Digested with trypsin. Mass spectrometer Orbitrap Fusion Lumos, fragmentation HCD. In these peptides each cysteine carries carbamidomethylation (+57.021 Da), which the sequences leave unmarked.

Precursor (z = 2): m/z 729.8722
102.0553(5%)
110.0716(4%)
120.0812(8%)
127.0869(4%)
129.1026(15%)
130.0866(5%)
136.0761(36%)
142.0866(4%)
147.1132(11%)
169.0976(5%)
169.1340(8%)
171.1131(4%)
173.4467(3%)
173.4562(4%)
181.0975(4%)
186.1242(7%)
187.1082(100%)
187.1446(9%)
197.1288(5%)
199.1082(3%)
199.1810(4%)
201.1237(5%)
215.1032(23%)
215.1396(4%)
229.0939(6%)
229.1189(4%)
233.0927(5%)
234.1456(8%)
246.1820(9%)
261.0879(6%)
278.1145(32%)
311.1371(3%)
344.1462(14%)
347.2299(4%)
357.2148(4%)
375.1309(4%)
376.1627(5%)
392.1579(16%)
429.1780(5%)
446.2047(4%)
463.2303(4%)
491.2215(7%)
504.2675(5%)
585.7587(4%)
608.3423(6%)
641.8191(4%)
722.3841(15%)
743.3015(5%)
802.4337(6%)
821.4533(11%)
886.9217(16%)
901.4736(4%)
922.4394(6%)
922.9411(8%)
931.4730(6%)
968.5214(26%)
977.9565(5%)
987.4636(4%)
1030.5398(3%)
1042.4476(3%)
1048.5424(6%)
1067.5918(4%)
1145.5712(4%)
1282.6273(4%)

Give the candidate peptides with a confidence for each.
YNNVFVNGGFISK (0.99)

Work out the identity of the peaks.
136.0761,imm. Y
278.1145,b2
968.5214,y9
392.1579,b3
722.3841,y7
129.1026,y1-H2O
821.4533,y8
147.1132,y1
234.1456,y2
120.0812,imm. F
491.2215,b4
608.3423,y6
229.0939,internal-NGG
261.0879,b2-NH3
376.1627,internal-NGGF
130.0866,y1-NH3
463.2303,a4
1067.5918,y10
375.1309,b3-NH3
347.2299,y3
Probably co-isolated: DVEAPTYEHDVEAQVEEVK/3 at m/z 729.67, with b2 215.1032, y2 246.1820, b3 344.1462, y4 504.2675, y7 802.4337, y8 931.4730, y9 1030.5398, b9 1042.4476, y10 1145.5712, y11 1282.6273